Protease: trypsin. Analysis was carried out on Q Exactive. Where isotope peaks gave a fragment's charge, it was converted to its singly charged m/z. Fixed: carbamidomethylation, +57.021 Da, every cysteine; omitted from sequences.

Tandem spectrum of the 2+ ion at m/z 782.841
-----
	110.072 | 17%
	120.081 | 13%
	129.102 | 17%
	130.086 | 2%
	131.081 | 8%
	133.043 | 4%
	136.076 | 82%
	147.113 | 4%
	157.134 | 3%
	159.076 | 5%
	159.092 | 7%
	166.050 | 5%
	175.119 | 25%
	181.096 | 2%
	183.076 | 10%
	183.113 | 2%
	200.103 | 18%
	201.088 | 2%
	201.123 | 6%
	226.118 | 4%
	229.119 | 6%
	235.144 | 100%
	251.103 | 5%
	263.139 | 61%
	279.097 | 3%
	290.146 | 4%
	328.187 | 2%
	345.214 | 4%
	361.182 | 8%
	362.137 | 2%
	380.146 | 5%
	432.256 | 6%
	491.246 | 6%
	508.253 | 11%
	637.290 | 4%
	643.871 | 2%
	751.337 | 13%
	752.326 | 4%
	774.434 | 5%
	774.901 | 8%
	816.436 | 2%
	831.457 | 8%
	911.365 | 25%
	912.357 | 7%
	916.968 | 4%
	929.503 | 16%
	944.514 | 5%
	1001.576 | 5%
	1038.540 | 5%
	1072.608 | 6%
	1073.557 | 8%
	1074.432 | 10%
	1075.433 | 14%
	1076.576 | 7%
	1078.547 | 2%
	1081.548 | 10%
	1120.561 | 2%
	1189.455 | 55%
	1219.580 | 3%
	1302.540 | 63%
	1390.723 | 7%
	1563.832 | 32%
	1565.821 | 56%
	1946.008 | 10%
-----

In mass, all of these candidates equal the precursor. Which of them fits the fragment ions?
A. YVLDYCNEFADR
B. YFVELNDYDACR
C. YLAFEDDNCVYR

YVLDYCNEFADR, labeled A. Matches (b and y ions) = 12 for A, 1 for B and 1 for C.

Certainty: 99%
Labelled peaks:
a2+: 235.144
immonium Y: 136.076
y10+: 1302.540
b2+: 263.139
y9+: 1189.455
y7+: 911.365
y1+: 175.119
immonium F: 120.081
y6+: 751.337
y4+: 508.253
y8+: 1074.432
y3+: 361.182
b4+: 491.246
int. LD: 229.119
int. LD-CO: 201.123
int. DY-CO: 251.103
y2+: 290.146
immonium C(cam): 133.043
y5+: 637.290
int. DY: 279.097
int. VLD: 328.187